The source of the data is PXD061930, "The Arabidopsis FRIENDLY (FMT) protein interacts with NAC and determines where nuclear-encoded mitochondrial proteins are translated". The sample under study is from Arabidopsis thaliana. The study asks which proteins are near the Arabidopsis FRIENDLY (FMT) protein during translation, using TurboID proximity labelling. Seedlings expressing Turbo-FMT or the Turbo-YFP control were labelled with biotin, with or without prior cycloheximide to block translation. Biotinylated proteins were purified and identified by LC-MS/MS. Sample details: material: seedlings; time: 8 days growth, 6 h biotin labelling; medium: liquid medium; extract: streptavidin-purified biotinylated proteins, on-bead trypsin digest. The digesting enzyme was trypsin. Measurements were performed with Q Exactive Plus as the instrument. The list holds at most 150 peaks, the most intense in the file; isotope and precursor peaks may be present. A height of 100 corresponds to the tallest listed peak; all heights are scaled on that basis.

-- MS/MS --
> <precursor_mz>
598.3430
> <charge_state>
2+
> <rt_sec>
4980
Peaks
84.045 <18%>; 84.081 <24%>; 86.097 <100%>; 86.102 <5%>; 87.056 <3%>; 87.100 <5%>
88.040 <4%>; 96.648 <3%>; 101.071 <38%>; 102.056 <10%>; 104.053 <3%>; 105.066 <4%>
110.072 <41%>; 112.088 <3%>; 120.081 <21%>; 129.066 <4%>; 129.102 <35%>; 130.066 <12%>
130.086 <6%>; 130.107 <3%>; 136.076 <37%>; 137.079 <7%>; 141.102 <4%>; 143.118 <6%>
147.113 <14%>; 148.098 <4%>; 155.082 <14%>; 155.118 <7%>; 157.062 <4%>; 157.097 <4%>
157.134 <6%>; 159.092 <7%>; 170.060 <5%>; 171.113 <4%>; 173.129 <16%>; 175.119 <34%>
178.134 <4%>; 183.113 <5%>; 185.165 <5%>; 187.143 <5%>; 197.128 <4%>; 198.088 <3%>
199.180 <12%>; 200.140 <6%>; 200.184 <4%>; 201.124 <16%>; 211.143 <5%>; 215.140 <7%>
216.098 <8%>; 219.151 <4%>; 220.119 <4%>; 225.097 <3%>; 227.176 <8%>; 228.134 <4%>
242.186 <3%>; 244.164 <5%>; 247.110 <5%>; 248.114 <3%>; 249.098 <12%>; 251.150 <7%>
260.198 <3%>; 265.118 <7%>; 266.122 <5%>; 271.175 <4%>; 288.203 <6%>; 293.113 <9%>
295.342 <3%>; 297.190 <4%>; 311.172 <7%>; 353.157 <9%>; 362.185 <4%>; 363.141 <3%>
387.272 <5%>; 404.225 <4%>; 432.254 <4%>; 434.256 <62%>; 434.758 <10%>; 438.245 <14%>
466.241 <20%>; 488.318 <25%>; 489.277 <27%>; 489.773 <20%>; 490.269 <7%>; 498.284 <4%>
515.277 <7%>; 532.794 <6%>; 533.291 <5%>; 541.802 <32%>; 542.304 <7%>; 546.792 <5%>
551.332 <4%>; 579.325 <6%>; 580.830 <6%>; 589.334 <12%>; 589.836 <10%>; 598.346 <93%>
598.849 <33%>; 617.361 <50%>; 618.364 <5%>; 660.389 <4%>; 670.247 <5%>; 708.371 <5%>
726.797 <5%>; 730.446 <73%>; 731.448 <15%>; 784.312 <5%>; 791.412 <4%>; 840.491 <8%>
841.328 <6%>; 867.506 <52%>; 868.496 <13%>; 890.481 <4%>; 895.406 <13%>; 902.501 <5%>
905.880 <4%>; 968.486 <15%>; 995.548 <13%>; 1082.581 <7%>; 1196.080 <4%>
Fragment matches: 175.119 is y1 +R; 288.203 is y2 +I; 387.272 is y3 +V; 488.318 is y4 +T; 617.361 is y5 +E; 730.446 is y6 +L; 867.506 is y7 +H; 434.256 is y7++; 498.284 is y8++ +Q; 541.802 is y9++ +S; 201.124 is b2 +LS; 466.241 is b4 +QH; 579.325 is b5 +L; 708.371 is b6 +E; 271.175 is y2-NH3; 489.277 is y8-H2O++; 489.773 is y8-NH3++; 532.794 is y9-H2O++; 183.113 is b2-H2O; 311.172 is b3-H2O; 791.412 is b7-H2O; 890.481 is b8-H2O; 173.129 is a2; 438.245 is a4; 551.332 is a5; 589.334 is p-H2O++; 598.346 is p++; 198.088 is int. SQ-H2O; 216.098 is int. SQ; 251.150 is int. HL; 266.122 is int. QH; 353.157 is int. SQH; 84.045 is immonium E-H2O; 86.097 is immonium L/I; 101.071 is immonium Q; 102.056 is immonium E; 110.072 is immonium H; 112.088 is immonium R-NH3; 87.100 is immonium L/I isotope; 434.758 is y7++ isotope; 533.291 is y9-H2O++ isotope; 542.304 is y9++ isotope; 589.836 is p-H2O++ isotope; 598.849 is p++ isotope; 618.364 is y5 isotope; 731.448 is y6 isotope
Candidate: LSQHLETVIR (99%)
Modified residues: none
Theoretical neutral mass: 1194.6721 Da
Bond coverage: 9 of 9
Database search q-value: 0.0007
Source protein: Phragmoplastin DRP1C (DRP1C, Q8LF21)
Taxon: Arabidopsis thaliana
Stretches of unproven order: none